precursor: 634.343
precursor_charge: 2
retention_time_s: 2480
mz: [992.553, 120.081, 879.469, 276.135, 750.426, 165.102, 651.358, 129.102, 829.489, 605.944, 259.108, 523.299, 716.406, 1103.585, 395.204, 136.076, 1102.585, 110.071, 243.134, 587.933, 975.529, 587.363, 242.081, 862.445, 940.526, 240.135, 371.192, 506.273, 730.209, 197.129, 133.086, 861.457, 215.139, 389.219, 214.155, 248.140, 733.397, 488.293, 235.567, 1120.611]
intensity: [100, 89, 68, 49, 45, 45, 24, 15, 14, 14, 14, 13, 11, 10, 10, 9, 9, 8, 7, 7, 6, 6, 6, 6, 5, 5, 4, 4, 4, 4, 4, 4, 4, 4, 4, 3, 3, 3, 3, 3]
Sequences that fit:
1. FQIEVQKGRY - 0.99
Modifications: none; Calculated monoisotopic mass: 1266.6721 Da; Intensity explained: 74%; Protein match: Tyrosine-protein kinase JAK1 (JAK1, P23458); Location: 498-507; Taxon: Homo sapiens; Observed mass: 1266.671 Da; Residues the ladder does not order: G8-Y10
Explained peaks:
992.553	y8
120.081	F immonium
879.469	y7
276.135	b2
750.426	y6
651.358	y5
259.108	b2-NH3
523.299	y4
1103.585	y9-NH3
395.204	y3
136.076	Y immonium
243.134	IE internal
975.529	y8-NH3
862.445	y7-NH3
371.192	QIE internal
506.273	y4-NH3
861.457	y7-H2O
215.139	IE-CO internal
389.219	b3
248.140	a2
733.397	y6-NH3
1120.611	y9

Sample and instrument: In terms of species, the sample is from Homo sapiens. Conditions of this sample: material: lung tumor tissue; clinical group: non-small cell lung carcinoma; extract: MHC class I immunoprecipitation (W6/32), eluted peptides. The peptides were analyzed without enzymatic digestion. The experiment used orbitrap as its mass spectrometer.